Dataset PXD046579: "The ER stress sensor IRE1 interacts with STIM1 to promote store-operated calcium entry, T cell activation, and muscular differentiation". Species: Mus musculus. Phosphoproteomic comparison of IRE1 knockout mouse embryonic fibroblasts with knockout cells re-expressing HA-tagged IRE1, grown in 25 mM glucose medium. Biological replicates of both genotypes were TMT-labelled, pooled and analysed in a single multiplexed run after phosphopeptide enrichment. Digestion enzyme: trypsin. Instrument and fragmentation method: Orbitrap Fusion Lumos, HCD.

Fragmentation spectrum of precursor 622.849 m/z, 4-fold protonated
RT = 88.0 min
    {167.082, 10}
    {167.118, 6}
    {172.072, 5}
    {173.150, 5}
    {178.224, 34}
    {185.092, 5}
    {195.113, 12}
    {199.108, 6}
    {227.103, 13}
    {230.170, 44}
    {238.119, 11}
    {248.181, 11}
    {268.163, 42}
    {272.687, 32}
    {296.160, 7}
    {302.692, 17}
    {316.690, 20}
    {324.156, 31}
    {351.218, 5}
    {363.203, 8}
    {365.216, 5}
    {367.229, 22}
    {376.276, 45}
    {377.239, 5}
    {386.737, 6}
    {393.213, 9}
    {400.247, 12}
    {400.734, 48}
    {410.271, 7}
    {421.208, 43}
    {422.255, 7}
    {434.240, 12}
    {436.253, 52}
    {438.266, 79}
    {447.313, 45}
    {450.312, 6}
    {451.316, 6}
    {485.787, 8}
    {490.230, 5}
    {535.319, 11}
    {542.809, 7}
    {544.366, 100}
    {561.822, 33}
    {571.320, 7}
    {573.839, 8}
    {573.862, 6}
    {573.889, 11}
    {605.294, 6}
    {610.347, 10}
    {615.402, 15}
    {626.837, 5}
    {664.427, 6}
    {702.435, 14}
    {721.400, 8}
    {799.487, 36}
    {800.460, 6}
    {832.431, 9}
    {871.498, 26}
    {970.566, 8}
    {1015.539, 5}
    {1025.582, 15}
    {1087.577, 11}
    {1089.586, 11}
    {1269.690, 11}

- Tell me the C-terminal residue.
  K, lysine.

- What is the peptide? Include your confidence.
  [TMT6plex]-HAPPPAAVNGQPPPEPSAPAK[TMT6plex] [high, 99%]

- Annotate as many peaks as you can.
  167.082 -> int(PS-18); 167.118 -> int(PP-28); 172.072 -> int(NG); 185.092 -> int(PS); 195.113 -> int(PP); 199.108 -> int(PE-28); 227.103 -> int(PE); 230.170 -> tag ion; 268.163 -> b3^2+; 272.687 -> y3^2+; 316.690 -> b4^2+; 324.156 -> int(PPE); 363.203 -> int(APPP); 365.216 -> b5^2+; 367.229 -> b1; 376.276 -> y1; 400.247 -> y6^2+; 400.734 -> b6^2+; 410.271 -> a2; 421.208 -> int(PPPE); 434.240 -> int(PPPAA); 436.253 -> b7^2+; 438.266 -> b2; 447.313 -> y2; 485.787 -> b8^2+; 535.319 -> b3; 542.809 -> b9^2+; 544.366 -> y3; 561.822 -> y9^2+; 571.320 -> b10^2+; 605.294 -> int(PPPEPS); 610.347 -> y10^2+; 615.402 -> y4; 626.837 -> b11-17^2+; 702.435 -> y5; 799.487 -> y6; 800.460 -> b6; 871.498 -> b7; 970.566 -> b8; 1025.582 -> y8; 1269.690 -> b11